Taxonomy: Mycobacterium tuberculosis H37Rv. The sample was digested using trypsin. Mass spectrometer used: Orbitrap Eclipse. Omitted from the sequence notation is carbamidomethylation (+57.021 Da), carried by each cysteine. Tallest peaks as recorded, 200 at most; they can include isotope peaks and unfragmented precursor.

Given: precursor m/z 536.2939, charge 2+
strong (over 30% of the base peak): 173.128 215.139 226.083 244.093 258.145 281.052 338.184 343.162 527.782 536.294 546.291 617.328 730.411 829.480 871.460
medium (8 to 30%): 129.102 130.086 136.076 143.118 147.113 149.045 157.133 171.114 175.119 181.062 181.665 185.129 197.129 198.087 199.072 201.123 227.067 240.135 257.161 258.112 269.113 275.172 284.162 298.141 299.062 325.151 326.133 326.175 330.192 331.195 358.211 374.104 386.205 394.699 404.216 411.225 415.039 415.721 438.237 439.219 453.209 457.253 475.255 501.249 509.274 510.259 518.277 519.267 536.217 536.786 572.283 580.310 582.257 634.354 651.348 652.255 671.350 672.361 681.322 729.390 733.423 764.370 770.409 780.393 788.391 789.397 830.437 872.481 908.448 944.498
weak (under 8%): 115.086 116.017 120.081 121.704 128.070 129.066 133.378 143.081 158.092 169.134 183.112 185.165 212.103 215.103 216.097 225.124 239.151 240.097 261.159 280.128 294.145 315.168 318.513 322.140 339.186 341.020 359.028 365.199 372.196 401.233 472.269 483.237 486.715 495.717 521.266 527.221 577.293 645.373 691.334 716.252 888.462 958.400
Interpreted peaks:
- 175.119: y1
- 457.253: y5
- 572.283: y6
- 671.350: y7
- 770.409: y8
- 871.460: y9
- 201.123: b2
- 401.233: b4
- 158.092: y1-NH3
- 183.112: b2-H2O
- 284.162: b3-H2O
- 173.128: a2
- 527.782: parent-NH3 2+
- 536.294: parent 2+
Leading candidate: TVTVVDAGPGR
Est. probability: 90%
Modified residues: none | Formula: C45H78N14O16 | Monoisotopic mass: 1070.5720 Da | Intensity explained: 15% | Species: Mycobacterium tuberculosis | Order not fixed by the main ion series: T1-V2, A7-G10
Probably mixed in: QDVLAAAEQK, 2+, precursor 536.79. Ions: y1 147.113, b2 244.093, y2 275.172, b3 343.162, y3 404.216, y5 546.291, y6 617.328, y7 730.411, y8 829.480